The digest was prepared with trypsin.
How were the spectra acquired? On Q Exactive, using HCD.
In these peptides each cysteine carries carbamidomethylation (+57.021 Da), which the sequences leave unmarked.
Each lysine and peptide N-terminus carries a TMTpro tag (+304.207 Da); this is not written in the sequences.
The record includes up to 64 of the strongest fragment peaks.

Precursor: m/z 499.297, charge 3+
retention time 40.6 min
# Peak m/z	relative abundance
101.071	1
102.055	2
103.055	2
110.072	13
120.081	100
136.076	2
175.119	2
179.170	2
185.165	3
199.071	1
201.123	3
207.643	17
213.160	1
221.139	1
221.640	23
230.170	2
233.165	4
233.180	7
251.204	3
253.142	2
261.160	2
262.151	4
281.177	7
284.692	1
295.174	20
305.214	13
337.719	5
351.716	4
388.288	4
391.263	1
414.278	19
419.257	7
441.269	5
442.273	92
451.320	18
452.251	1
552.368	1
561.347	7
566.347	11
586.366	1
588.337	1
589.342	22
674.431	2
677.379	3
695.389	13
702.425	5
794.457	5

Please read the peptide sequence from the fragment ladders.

Precursor (3+) at m/z 499.297: neutral mass 1494.869 Da.

With water plus a proton (19.018) as the starting point, the y ladder from the C-terminus reads:
y1 451.320: +432.302 = K(+304.21)
y2 566.347: +115.027 = D
y3 695.389: +129.042 = E
y4 794.457: +99.068 = V
Beyond the last y ion, up to the whole peptide (MH+): 701.42 = a gap that this step does not resolve

Beginning at a proton (1.007), read the b ions from the N-terminus:
b1 442.273: +441.266 = H with the terminal +304.21
b2 589.342: +147.069 = F
b3 702.425: +113.083 = L/I

HFLVEDK, calculated mass 1494.869 Da, is the peptide that was matched. These steps cannot tell L from I.

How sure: 99%
Peak identities: 120.081 is immonium F | 442.273 is b1 | 221.640 is b1^2 | 589.342 is b2 | 295.174 is b2^2 | 414.278 is a1 | 451.320 is y1 | 695.389 is y3 | 305.214 is whole tag | 110.072 is immonium H | 566.347 is y2 | 561.347 is a2 | 794.457 is y4 | 702.425 is b3 | 233.165 is internal FL-CO | 351.716 is b3^2 | 677.379 is y3-H2O | 185.165 is internal LV-CO | 674.431 is a3 | 102.055 is immonium E | 261.160 is internal FL | 213.160 is internal LV